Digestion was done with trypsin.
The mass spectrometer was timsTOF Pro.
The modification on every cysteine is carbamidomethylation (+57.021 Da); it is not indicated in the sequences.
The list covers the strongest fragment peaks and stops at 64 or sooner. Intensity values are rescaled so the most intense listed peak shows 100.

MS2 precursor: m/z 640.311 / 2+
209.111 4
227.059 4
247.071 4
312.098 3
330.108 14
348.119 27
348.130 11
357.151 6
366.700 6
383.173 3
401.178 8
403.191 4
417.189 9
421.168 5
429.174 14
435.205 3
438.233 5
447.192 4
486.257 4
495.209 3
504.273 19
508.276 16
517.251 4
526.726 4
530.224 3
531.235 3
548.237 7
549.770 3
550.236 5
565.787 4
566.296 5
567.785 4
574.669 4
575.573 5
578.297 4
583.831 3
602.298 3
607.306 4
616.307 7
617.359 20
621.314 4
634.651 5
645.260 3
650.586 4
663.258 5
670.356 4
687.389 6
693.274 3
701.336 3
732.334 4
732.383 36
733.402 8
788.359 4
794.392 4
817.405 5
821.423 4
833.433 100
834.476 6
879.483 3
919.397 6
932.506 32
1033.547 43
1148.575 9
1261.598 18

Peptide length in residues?
Length: 11 residues.

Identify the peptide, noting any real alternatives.
- MDTVTDLSLRE	99%

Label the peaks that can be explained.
{"b2": 247.071, "b3-H2O": 330.108, "b3": 348.119, "y6++": 366.700, "b4-H2O": 429.174, "b4": 447.192, "y4": 504.273, "y9-H2O++": 508.276, "b5-H2O": 530.224, "b5": 548.237, "y10-H2O++": 565.787, "y5": 617.359, "b6-H2O": 645.260, "b6": 663.258, "y6": 732.383, "y7": 833.433, "y8": 932.506, "y9": 1033.547, "y10": 1148.575}

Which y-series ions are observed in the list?
y4, y5, y6, y7, y8, y9 and y10.

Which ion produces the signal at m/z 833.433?
m/z 833.433: y7, the last 7 residues (TDLSLRE), charge 1+.

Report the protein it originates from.
Probable acyl carrier protein CCNA_01221 (CCNA_01221, A0A0H3C7L7), residues 4 to 14.